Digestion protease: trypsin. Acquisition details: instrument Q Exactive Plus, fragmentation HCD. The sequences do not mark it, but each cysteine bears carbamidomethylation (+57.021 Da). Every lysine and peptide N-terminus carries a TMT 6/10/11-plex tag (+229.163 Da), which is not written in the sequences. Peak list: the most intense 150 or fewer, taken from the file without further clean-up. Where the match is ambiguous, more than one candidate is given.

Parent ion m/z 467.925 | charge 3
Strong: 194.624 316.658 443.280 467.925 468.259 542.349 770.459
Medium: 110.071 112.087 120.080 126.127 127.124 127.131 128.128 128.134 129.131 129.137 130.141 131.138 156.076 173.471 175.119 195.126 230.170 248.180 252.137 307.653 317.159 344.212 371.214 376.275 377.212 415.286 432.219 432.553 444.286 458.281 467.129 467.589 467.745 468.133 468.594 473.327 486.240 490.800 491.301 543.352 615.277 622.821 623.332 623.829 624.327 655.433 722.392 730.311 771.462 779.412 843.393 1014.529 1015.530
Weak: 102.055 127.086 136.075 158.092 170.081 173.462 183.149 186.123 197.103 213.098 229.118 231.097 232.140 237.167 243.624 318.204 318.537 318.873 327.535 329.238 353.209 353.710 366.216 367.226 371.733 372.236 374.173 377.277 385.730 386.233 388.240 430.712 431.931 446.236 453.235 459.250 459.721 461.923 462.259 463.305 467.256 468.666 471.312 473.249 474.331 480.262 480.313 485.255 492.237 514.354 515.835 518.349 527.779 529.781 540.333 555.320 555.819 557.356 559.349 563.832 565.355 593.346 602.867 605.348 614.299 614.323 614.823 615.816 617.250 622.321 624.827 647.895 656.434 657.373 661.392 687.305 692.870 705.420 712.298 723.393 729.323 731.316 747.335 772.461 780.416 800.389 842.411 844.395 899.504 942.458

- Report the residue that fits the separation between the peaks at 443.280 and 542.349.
  Between the peaks lies a gap of 99.069, matching valine (V), for which the residue mass is 99.068.

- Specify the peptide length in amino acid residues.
  Length: 10 residues.

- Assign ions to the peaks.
  175.119 y1 +R
388.240 y3 +GR
194.624 y3 2+
252.137 y4 2+ +N[Deamidated]
316.658 y5 2+ +E
747.335 y6 +D
374.173 y6 2+
430.712 y7 2+ +L
529.781 y9 2+ +VV
344.212 b1 +N
443.280 b2 +V
542.349 b3 +V
655.433 b4 +L
770.459 b5 +D
899.504 b6 +E
1014.529 b7 +N[Deamidated]
614.323 b9 2+ +GR
158.092 y1-NH3
371.214 y3-NH3
485.255 y4-H2O
486.240 y4-NH3
243.624 y4-NH3 2+
614.299 y5-H2O
615.277 y5-NH3
307.653 y5-H2O 2+
729.323 y6-H2O
730.311 y6-NH3
842.411 y7-H2O
843.393 y7-NH3
942.458 y8-NH3
415.286 a2
514.354 a3
461.923 precursor-H2O 3+
467.925 precursor 3+
229.118 int(LD)
102.055 immonium E
112.087 immonium R-NH3
230.170 whole tag
126.127 reporter
127.124 reporter
127.131 reporter
128.128 reporter
128.134 reporter
129.131 reporter
129.137 reporter
130.141 reporter
131.138 reporter
195.126 y3 2+ isotope
317.159 y5 2+ isotope
444.286 b2 isotope
462.259 precursor-H2O 3+ isotope
468.259 precursor 3+ isotope
468.594 precursor 3+ 2nd isotope
543.352 b3 isotope
614.823 b9 2+ isotope
656.434 b4 isotope
731.316 y6-NH3 isotope
771.462 b5 isotope
772.461 b5 2nd isotope
844.395 y7-NH3 isotope
1015.530 b7 isotope

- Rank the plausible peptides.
  NVVLDEN[Deamidated]GRR
Match confidence: 99%
Competing matches: none close

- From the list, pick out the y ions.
  y1, y3, y4, y5, y6, y7 and y9.

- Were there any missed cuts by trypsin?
  It contains 1, located after R9.